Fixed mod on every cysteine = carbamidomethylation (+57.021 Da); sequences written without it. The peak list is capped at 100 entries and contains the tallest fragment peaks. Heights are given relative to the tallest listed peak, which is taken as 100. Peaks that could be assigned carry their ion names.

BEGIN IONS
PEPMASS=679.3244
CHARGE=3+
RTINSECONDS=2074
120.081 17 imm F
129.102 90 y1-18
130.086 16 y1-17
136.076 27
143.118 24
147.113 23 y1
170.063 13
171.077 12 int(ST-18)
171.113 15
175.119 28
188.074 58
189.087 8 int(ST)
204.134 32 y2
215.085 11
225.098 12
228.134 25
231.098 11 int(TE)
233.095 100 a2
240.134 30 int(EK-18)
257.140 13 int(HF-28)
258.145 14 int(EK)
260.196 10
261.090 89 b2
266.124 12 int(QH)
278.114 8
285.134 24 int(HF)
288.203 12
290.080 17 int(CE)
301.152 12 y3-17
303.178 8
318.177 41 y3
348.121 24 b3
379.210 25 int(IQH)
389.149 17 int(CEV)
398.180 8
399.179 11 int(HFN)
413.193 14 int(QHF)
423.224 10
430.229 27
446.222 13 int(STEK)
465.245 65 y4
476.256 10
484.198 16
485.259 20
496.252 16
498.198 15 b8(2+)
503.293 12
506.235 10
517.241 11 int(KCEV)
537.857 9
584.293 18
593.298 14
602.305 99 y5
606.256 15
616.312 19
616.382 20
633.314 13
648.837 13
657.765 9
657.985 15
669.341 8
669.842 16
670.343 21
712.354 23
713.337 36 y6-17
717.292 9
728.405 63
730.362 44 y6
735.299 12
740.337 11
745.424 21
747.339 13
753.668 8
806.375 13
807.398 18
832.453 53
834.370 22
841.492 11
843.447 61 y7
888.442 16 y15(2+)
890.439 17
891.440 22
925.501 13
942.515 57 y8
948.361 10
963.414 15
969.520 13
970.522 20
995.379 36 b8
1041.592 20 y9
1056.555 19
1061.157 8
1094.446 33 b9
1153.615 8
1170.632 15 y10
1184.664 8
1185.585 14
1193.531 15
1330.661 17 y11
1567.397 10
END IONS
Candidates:
* MESTEKCEVVIQHFNGK (0.99)
Mods: only the fixed ones
Chemical formula: C86H138N24O29S2
Calculated monoisotopic mass: 2034.9503 Da
Precursor mass error: +0.5 ppm
Backbone bonds with an ion: 13 of 16
Organism: Homo sapiens
Observed mass: 2034.951 Da

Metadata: The biological source of the sample is Homo sapiens. Peptides were generated by digestion with trypsin. MS2 fragmentation method: HCD.